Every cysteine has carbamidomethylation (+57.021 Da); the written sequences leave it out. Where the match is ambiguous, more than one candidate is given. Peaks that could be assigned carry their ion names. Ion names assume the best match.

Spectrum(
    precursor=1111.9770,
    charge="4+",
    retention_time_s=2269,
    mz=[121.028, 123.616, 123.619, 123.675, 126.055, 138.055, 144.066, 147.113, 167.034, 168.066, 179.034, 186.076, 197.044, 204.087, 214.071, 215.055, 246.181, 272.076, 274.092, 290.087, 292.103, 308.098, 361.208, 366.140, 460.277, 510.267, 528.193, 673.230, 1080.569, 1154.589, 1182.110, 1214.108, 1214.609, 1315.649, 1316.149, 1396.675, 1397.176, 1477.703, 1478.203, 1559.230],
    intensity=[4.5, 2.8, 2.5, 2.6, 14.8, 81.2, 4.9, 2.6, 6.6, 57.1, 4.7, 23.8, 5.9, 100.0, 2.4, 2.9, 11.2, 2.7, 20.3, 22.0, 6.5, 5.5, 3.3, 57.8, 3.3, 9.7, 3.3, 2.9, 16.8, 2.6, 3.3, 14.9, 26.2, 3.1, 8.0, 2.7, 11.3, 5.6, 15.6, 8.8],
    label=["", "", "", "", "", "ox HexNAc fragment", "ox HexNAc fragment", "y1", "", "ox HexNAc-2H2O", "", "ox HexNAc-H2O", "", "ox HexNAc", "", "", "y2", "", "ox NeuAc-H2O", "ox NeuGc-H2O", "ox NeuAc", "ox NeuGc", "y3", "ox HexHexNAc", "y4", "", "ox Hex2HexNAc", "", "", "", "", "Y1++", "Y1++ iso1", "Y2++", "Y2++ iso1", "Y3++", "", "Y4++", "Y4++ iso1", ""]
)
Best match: IN(HexNAc4Hex5NeuAc1NeuGc1)VSYTGERPSSNM(ox)VIVDVK, very likely
PTMs: an N-glycan of composition HexNAc4Hex5NeuAc1NeuGc1 on N2 and oxidation on M14; Chemical formula: C179H294N32O95S; Precursor error: -2.0 ppm; Explained intensity: 82%; From protein: Pregnancy zone protein (Pzp, Q61838); Location: 1384-1403; Observed mass: 4443.879 Da; Residues the ladder does not order: I1-I16

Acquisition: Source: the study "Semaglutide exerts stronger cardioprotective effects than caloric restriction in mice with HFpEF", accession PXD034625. The specimen is from Mus musculus. Sample details: material: blood plasma. Peptides were produced with trypsin as the protease. Fragmentation: HCD.